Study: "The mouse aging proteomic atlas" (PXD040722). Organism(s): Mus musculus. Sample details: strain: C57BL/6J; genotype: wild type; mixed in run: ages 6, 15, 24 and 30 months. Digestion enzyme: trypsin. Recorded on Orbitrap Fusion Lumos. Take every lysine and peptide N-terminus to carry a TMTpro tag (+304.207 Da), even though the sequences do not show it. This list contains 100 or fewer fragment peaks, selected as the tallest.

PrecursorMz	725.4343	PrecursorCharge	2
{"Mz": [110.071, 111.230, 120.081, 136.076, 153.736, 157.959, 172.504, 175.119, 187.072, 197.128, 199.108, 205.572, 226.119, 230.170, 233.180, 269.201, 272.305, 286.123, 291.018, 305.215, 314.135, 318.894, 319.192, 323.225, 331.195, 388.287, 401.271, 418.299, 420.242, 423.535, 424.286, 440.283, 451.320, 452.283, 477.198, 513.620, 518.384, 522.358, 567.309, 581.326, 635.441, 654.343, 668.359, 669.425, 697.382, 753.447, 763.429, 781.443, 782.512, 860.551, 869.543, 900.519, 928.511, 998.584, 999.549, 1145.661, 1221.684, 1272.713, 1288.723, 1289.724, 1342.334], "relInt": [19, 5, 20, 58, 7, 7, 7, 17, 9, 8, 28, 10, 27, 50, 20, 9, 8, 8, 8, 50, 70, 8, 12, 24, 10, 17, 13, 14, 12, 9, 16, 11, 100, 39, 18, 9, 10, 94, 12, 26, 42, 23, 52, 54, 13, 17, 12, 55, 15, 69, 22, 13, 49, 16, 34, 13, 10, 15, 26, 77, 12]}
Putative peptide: FESLFAK - very high, 99%
PTMs: only the fixed ones
Matched intensity: 44%
Cleavages seen: 6 of 6
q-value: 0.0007
From protein: Phospholipid-transporting ATPase ABCA3 (Abca3, Q8R420)
Protein positions: 806-812
Taxon: Mus musculus
Order not fixed by the main ion series: none
Ion assignments: 451.320: y1, 522.358: y2, 781.443: b4, 669.425: y3, 668.359: b3, 305.215: cleaved tag, 928.511: b5, 452.283: b1, 999.549: b6, 581.326: b2, 869.543: y5, 120.081: F immonium, 753.447: a4, 424.286: a1, 998.584: y6, 782.512: y4, 900.519: a5, 763.429: b4-H2O